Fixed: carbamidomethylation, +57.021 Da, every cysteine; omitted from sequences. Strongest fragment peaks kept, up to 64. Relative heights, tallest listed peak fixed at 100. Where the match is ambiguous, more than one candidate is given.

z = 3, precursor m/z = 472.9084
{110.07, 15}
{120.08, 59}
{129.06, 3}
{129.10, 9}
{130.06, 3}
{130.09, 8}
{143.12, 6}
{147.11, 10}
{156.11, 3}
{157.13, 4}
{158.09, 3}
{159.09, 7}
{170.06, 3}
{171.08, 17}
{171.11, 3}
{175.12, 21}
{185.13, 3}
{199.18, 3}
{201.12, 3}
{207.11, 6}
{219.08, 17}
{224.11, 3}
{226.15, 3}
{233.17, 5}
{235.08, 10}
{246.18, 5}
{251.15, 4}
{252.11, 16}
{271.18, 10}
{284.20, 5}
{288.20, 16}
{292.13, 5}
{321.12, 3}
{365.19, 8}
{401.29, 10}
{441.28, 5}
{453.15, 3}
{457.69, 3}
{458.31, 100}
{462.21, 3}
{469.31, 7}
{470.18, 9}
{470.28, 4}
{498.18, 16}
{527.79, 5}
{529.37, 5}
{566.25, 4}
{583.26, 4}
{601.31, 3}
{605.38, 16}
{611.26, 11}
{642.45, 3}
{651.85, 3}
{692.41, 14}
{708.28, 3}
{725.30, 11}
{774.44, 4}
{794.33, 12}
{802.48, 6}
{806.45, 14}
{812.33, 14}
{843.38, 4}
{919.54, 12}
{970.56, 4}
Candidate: DMNHINSFGLIR (high)
PTMs: none | Chemical formula: C61H97N19O18S | Calculated mass: 1415.6980 Da | Precursor mass error: +3.8 ppm | Cleavages seen: 8 of 11 | Protein: Pre-mRNA processing splicing factor PRP8 (PRP8, A0A125YYU2) | Order not shown by the fragments: D1-H4
Labelled peaks:
y1 175.12
y2 288.20
y3 401.29
y4 458.31
y5 605.38
y6 692.41
y7 806.45
y8 919.54
b4 498.18
b5 611.26
b6 725.30
b7 812.33
y1-NH3 158.09
y2-NH3 271.18
y4-NH3 441.28
b6-NH3 708.28
b7-H2O 794.33
a2 219.08
a4 470.18
a5 583.26
int. GL-CO 143.12
int. GL 171.11
int. NH-CO 224.11
int. HI 251.15
int. NH 252.11
int. GLI 284.20
int. NHI 365.19
H immonium 110.07
F immonium 120.08

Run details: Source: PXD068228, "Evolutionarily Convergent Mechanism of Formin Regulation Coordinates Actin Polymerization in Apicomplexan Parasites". Derived from Toxoplasma gondii ME49. The digesting enzyme was trypsin. Instrument of acquisition: Orbitrap Eclipse.